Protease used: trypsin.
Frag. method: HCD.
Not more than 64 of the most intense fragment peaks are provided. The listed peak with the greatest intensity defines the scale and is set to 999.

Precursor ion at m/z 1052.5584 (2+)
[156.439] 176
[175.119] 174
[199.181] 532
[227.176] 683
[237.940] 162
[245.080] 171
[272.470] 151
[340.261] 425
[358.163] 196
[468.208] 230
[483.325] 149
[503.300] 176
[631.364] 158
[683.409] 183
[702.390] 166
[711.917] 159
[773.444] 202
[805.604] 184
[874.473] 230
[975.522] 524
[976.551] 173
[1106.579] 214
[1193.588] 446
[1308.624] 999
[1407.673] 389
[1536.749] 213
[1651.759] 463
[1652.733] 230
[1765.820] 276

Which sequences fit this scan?
IIILDEVDSMTTAAQQSLR (very high, 99%)

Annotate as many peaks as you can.
y1: 175.119
a2: 199.181
b2: 227.176
internal DE: 245.080
b3: 340.261
internal LDE: 358.163
y4: 503.300
y5: 631.364
y6: 702.390
y8: 874.473
y9: 975.522
y10: 1106.579
y11: 1193.588
y12: 1308.624
y13: 1407.673
y14: 1536.749
y15: 1651.759

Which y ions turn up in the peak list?
y1, y4, y5, y6, y8, y9, y10, y11, y12, y13, y14 and y15.